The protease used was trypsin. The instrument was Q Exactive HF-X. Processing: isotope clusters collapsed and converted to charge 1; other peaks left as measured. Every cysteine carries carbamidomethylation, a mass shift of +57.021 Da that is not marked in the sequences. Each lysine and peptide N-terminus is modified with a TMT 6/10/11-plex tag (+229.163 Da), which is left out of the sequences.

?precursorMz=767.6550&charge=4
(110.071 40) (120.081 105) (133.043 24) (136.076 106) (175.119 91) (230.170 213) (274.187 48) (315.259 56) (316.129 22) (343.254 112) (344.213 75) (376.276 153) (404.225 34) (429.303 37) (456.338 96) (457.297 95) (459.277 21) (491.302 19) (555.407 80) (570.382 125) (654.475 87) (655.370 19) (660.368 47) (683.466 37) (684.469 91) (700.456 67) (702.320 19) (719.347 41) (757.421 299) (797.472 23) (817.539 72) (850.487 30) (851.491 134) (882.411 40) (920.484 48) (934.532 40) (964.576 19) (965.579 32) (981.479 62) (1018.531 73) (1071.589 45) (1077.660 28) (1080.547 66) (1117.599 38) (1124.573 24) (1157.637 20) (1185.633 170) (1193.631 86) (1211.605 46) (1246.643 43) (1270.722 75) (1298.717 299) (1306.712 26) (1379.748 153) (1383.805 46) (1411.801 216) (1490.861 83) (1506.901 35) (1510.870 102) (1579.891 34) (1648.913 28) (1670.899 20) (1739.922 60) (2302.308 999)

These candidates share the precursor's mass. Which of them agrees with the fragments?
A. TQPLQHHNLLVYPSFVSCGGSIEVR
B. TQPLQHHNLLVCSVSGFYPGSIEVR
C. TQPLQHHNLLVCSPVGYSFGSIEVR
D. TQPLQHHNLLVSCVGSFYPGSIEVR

B. Matched ions (b and y): 11 for A, 16 for B, 13 for C and 14 for D.

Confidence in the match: near certain, 99%
Ions assigned: 175.119 [y1] | 274.187 [y2] | 660.368 [y6] | 757.421 [y7] | 920.484 [y8] | 1124.573 [y10] | 1211.605 [y11] | 459.277 [b2] | 797.472 [b5] | 934.532 [b6] | 1071.589 [b7] | 1185.633 [b8] | 1298.717 [b9] | 1411.801 [b10] | 1510.870 [b11] | 1670.899 [b12] | 1739.922 [b13-H2O] | 1157.637 [a8] | 1270.722 [a9] | 1383.805 [a10] | 110.071 [Imm-H] | 120.081 [Imm-F] | 133.043 [Imm-C(cam)] | 136.076 [Imm-Y] | 230.170 [cleaved tag]